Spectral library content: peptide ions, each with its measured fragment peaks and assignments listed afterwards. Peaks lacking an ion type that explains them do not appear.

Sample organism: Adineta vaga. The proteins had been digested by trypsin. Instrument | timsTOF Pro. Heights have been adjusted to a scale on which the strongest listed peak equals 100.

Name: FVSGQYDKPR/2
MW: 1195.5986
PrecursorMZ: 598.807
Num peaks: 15
219.150 7 a2
247.143 2 b2
272.171 3 y2
400.267 9 y3
515.294 11 y4
661.335 2 y5-NH3
678.359 19 y5
789.389 2 y6-NH3
806.418 10 y6
846.411 3 y7-NH3
863.438 25 y7
933.443 11 y8-NH3
950.471 100 y8
1049.540 15 y9
1196.608 26 p
Probability correct: 0.99

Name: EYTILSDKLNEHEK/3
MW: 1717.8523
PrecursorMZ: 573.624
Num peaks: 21
215.141 3 internal-TI
265.119 3 a2
275.104 4 b2-H2O
376.153 7 b3-H2O
394.164 3 b3
413.217 4 y3
449.241 3 y7++
489.238 13 b4-H2O
541.268 3 y9-H2O++
656.300 19 y5
751.372 4 y6-H2O
769.388 17 y6
786.900 3 y13-NH3++
1012.510 11 y8
1081.526 5 y9-H2O
1099.542 48 y9
1194.617 20 y10-H2O
1212.627 100 y10
1325.715 39 y11
1408.740 5 y12-H2O
1426.756 61 y12
Probability correct: 0.99